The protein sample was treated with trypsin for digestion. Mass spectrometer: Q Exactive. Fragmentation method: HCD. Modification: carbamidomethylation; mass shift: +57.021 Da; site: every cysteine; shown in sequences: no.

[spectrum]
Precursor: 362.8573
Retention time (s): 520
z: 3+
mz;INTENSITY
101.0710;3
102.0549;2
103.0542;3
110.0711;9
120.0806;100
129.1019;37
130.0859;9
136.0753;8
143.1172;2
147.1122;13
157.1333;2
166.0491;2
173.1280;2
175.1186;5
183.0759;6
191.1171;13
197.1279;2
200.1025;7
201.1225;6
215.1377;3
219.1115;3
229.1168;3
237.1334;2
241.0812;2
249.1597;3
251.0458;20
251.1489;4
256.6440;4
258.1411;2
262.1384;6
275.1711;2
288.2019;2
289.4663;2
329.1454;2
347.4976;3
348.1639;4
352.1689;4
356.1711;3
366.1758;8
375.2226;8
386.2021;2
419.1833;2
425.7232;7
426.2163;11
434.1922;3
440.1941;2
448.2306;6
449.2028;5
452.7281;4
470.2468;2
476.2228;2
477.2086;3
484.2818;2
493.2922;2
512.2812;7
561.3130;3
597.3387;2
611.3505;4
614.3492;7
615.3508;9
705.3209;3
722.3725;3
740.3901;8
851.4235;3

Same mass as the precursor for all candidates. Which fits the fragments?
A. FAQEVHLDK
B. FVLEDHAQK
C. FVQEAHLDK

FAQEVHLDK, choice A. How many b and y ions does each candidate match? 9 for A, 3 for B and 6 for C.

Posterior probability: 99%
Ions assigned: imm(F) (120.0806), y1-18 (129.1019), y1 (147.1122), a2 (191.1171), y7-17^2 (426.2163), y1-17 (130.0859), imm(H) (110.0711), y6 (740.3901), y3 (375.2226), internal EVH (366.1758), y7-18^2 (425.7232), y4 (512.2812), internal AQ (200.1025), internal EV-28 (201.1225), y2 (262.1384), y5 (611.3505), y4^2 (256.6440), internal HL (251.1489), b6-17^2 (348.1639), b2 (219.1115), y7-17 (851.4235), imm(Q) (101.0710), internal EV (229.1168), internal AQE (329.1454), imm(E) (102.0549), y8^2 (470.2468), internal VH (237.1334)